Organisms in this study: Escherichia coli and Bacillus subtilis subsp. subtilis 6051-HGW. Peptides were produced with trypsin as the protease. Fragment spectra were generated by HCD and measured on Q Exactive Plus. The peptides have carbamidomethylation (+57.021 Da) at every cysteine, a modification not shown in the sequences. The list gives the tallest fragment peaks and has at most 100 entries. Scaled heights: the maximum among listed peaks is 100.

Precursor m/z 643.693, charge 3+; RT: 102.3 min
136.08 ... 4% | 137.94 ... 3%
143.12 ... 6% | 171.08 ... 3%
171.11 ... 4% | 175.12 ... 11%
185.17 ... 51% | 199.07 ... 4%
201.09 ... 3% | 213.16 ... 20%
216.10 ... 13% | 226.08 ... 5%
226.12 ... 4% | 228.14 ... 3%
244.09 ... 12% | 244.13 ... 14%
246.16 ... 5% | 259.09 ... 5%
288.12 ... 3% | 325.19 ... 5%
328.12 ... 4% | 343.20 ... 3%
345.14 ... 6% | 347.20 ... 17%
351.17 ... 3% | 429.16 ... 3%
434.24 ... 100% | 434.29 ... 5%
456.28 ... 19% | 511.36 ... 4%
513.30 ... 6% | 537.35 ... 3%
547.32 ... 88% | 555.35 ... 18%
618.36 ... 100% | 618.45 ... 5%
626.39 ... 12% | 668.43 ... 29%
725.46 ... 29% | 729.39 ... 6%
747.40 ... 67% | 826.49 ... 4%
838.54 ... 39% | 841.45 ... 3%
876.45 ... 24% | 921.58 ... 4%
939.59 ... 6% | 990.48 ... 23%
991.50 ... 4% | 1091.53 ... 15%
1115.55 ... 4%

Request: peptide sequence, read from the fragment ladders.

The precursor sits at m/z 643.693 with charge 3+, so the neutral mass is 1928.057 Da.

y series from the C-terminal end, starting value H2O + H+ (19.018):
y1 175.12: +156.10 = R
y2 246.16: +71.04 = A
y3 347.20: +101.04 = T
y4 434.24: +87.04 = S
y5 547.32: +113.08 = L/I
y6 618.36: +71.04 = A
y7 747.40: +129.04 = E
y8 876.45: +129.05 = E
y9 990.48: +114.03 = N
y10 1091.53: +101.05 = T
Gap between the last y ion and the whole peptide (MH+): 837.53 = an unread stretch

b ladder as read from the N-terminus, with a proton (1.007) as the base:
b2 213.16: +212.15 = a mass that would fit L/I + V
b4 456.28: +243.12 = a mass that would fit D + K, or G + W, or R + S
b5 555.35: +99.07 = V
b6 668.43: +113.08 = L/I
b7 725.46: +57.03 = G
b8 838.54: +113.08 = L/I
b9 939.59: +101.05 = T

The steps fix {212.15}{243.12}VLGLTNEEALSTAR, where a mass stands for residues that they leave open. Leu and Ile weigh the same, so both are written L.

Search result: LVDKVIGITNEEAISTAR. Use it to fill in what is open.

212.15 Da is LV, whose residues add up to 212.152.
243.12 Da is DK, whose residues add up to 243.122.
Total: 1928.058 Da calculated, 1928.057 Da from the precursor.

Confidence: almost certain
Peak annotations:
int IG-CO	143.12
int IG	171.11
y1	175.12
a2	185.17
int EA	201.09
b2	213.16
int TN	216.10
int NE-H2O	226.08
int NE	244.09
int DK	244.13
y2	246.16
int EE	259.09
int VDK	343.20
int TNE	345.14
y3	347.20
y4	434.24
b4	456.28
b5-H2O	537.35
y5	547.32
b5	555.35
y6	618.36
b6	668.43
b7	725.46
y7-H2O	729.39
y7	747.40
b8	838.54
y8	876.45
b9-H2O	921.58
b9	939.59
y9	990.48
y10	1091.53